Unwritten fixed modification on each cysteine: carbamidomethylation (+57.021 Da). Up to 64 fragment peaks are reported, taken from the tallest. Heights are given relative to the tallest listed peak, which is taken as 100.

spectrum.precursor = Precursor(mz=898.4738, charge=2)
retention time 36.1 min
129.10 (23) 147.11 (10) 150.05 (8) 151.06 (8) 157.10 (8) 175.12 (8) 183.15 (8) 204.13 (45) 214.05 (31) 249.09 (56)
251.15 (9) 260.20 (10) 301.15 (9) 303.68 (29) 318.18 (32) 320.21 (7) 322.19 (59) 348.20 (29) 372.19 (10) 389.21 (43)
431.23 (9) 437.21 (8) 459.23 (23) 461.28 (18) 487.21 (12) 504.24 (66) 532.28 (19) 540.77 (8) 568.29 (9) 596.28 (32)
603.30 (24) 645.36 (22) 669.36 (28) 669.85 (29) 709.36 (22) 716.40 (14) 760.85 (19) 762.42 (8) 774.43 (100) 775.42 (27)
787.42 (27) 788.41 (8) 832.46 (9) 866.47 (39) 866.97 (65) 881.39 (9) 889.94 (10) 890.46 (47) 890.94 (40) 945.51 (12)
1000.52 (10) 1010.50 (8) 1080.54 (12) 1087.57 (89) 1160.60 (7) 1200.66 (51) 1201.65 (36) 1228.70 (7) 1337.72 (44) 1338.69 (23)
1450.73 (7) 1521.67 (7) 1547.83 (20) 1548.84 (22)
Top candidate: TM(ox)PLHISNVALVDANGK (prob. 0.99)
Mods: oxidation on M2
Formula: C77H130N22O25S
Calculated mass: 1794.9298 Da
Precursor mass error: +1.8 ppm
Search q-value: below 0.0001
Residues the ladder does not order: T1-M2, P3-L4, S7-V9
Identified fragments:
* 129.10 = y1-H2O
* 147.11 = y1
* 204.13 = y2
* 249.09 = b2
* 251.15 = internal-LH
* 301.15 = y3-NH3
* 318.18 = y3
* 348.20 = internal-PLH
* 372.19 = y4-NH3
* 389.21 = y4
* 431.23 = a4
* 459.23 = b4
* 461.28 = internal-PLHI
* 487.21 = y5-NH3
* 504.24 = y5
* 532.28 = b5-CH4SO
* 540.77 = b10^2
* 568.29 = a5
* 596.28 = b5
* 603.30 = y6
* 669.36 = y13^2
* 669.85 = y13^2 isotope
* 709.36 = b6
* 716.40 = y7
* 774.43 = y15^2
* 787.42 = y8
* 866.47 = precursor-CH4SO^2
* 866.97 = precursor-CH4SO^2 isotope
* 889.94 = precursor-NH3^2
* 945.51 = b9-CH4SO
* 1080.54 = b10
* 1087.57 = y11
* 1200.66 = y12
* 1228.70 = b12-CH4SO
* 1337.72 = y13
* 1547.83 = y15
* 1548.84 = y15 isotope

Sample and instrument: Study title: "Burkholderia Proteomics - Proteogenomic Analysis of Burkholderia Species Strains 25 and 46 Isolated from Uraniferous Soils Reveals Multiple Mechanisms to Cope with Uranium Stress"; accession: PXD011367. The origin of the sample is Burkholderia sp. H5.7(2011). The sample: strain: SRS-46; genome: SAMN08567954; material: cells; treatment: uranyl nitrate; dose: 1000 µM uranium; time: 1 day; medium: 4 M medium with 0.04% yeast extract. Proteins were cut into peptides with trypsin. Tandem mass spectra were obtained on Q Exactive.